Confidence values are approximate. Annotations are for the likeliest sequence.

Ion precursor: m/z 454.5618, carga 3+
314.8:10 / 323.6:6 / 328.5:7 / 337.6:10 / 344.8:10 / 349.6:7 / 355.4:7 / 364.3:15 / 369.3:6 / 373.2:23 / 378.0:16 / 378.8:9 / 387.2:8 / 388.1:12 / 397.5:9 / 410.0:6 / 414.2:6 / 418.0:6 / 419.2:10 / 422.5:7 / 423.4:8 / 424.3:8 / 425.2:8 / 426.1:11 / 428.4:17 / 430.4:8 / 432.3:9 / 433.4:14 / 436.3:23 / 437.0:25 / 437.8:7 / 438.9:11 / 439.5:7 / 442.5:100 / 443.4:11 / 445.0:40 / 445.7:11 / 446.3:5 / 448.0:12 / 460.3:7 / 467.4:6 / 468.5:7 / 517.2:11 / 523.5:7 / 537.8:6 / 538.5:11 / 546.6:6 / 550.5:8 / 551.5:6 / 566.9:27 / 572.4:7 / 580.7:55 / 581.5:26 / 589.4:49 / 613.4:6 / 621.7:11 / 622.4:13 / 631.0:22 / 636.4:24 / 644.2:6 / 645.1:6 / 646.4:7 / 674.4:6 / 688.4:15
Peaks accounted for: 337.6 (b5++), 344.8 (y6++), 387.2 (b6++), 388.1 (y7++), 460.3 (y4+), 566.9 (y9++), 589.4 (y5+), 631.0 (y10++), 688.4 (y6+)
Call: TQH[Carbamidomethyl]YSVEEAIK
Confidence: low
Alternatives: [Carbamidomethyl]-TQHYSVEEAIK - very low
Too few site-determining ions to place the modification firmly.
Observed mass: 1360.664 Da

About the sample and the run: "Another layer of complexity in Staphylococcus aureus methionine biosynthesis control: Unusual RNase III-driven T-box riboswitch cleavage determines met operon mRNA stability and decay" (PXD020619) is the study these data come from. This one is from Staphylococcus aureus subsp. aureus str. Newman. Digestion protease: trypsin. Fragmentation by CID. MS2 resolution: low (0.5 m/z tolerance).